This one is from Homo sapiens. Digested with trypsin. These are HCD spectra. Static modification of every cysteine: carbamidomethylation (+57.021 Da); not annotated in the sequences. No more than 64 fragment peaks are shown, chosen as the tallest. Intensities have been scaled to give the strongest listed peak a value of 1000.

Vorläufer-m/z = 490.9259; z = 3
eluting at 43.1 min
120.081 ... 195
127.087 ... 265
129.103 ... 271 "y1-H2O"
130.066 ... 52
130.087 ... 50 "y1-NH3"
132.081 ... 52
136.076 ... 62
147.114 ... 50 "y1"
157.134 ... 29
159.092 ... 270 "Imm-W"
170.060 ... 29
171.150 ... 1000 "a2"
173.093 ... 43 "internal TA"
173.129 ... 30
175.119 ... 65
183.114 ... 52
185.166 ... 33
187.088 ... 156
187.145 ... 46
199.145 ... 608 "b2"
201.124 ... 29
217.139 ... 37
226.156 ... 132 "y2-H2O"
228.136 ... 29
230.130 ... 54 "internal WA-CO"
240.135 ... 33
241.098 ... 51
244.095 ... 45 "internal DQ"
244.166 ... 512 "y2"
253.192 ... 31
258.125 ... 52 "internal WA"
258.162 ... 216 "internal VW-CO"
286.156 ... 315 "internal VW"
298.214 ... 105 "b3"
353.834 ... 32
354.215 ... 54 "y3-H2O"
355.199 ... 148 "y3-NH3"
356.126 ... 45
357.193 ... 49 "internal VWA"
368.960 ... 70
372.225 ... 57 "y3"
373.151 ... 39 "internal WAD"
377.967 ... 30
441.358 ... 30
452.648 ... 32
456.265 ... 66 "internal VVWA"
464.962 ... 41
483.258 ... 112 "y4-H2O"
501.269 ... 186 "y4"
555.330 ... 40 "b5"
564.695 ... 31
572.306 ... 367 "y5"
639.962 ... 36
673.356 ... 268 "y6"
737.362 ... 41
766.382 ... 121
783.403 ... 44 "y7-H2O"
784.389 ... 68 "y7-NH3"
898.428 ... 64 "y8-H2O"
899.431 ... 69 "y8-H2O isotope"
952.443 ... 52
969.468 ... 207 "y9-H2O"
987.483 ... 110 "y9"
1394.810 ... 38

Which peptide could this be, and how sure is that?
VVVWADQTAEQPK, 99%

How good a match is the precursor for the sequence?
The error is +3.0 ppm, given a calculated m/z of 490.9244.